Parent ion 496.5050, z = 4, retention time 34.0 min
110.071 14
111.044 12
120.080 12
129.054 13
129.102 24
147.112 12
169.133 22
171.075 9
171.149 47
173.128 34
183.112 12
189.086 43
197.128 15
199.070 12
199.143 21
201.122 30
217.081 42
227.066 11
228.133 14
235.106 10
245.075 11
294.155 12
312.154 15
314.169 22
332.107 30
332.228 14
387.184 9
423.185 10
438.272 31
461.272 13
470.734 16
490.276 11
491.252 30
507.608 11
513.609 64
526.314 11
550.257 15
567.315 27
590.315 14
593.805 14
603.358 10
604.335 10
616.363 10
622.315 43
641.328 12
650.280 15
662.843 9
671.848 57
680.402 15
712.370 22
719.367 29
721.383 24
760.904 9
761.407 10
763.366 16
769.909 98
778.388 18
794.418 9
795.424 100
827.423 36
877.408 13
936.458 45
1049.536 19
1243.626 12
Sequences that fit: {"LSEDPVVGHLGTSTEEGKK": "confident"}
Theoretical neutral mass: 1981.9956 Da
Mass error: -2.4 ppm
Share of listed intensity explained: 65%
Backbone bonds with an ion: 14 of 18
Source protein: tRNA (guanine-N(7)-)-methyltransferase (METTL1, Q9UBP6)
Location: 225-243
Taxon: Homo sapiens
Annotation:
769.909: y15++
513.609: y15+++
671.848: y13++
171.149: internal VV-CO
936.458: y9
622.315: y12++
189.086: internal TS
217.081: internal SE
827.423: y16++
173.128: a2
201.122: b2
332.107: internal SED
721.383: y14++
129.102: y1-H2O
169.133: internal PV-CO
199.143: internal VV
1049.536: y10
778.388: y7
197.128: internal PV
312.154: b3-H2O
590.315: y5
593.805: y11++
110.071: imm(H)
332.228: y3
461.272: y4
183.112: b2-H2O
1243.626: y12
147.112: y1
199.070: internal SE-H2O
294.155: internal VGH
227.066: internal ED-H2O
490.276: internal PVVGH
245.075: internal ED
761.407: y15-H2O++ 13C
603.358: internal PVVGHL
760.904: y15-H2O++
171.075: internal TS-H2O
662.843: y13-H2O++

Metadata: The origin of the sample is Homo sapiens. Fragmentation | HCD.